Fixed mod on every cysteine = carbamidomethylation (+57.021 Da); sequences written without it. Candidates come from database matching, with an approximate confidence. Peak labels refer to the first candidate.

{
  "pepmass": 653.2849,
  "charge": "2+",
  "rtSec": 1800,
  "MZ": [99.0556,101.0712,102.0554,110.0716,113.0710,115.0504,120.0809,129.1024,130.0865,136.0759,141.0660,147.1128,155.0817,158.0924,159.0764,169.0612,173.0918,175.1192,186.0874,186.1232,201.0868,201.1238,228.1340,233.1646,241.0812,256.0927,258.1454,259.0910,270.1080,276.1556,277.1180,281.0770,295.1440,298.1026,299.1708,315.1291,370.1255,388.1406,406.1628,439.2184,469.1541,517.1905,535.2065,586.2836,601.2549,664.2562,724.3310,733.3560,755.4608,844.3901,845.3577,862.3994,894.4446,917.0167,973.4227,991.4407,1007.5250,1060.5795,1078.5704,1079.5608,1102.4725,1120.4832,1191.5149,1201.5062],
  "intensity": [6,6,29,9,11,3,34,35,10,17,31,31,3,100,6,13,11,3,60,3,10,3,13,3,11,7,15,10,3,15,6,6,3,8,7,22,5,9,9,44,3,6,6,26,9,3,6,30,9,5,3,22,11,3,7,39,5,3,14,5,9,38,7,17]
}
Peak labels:
y1 +K: 147.11
y2 +E: 276.16
y3 +Y: 439.22
y4 +F: 586.28
y5 +F: 733.36
y6 +E: 862.40
y7 +E: 991.44
y8 +E: 1120.48
y9 +A: 1191.51
b2 +NA: 186.09
b3 +E: 315.13
y1-H2O: 129.10
y1-NH3: 130.09
y2-H2O: 258.15
y6-H2O: 844.39
y7-H2O: 973.42
y8-H2O: 1102.47
b2-NH3: 169.06
b3-NH3: 298.10
a2: 158.09
internal AE-CO: 173.09
internal AE: 201.09
internal EE-H2O: 241.08
internal EE: 259.09
internal EF: 277.12
internal FF: 295.14
internal EEF: 406.16
internal EEEF: 535.21
immonium E: 102.06
immonium F: 120.08
immonium Y: 136.08
Candidate: NAEEEFFYEK (99%)
PTMs: none; Explained intensity: 74%; Cleavages seen: 9 of 9; Protein: BRCA2 and CDKN1A-interacting protein (BCCIP, Q9P287); Residues: 250-259

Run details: Sample origin: Homo sapiens. Sample details: run type: fraction series; strain: Hep3B; material: cells; health: hepatocellular carcinoma; method: Q Exactive, data-dependent LC-MS/MS; fraction: fraction 14. The method of fragmentation was HCD.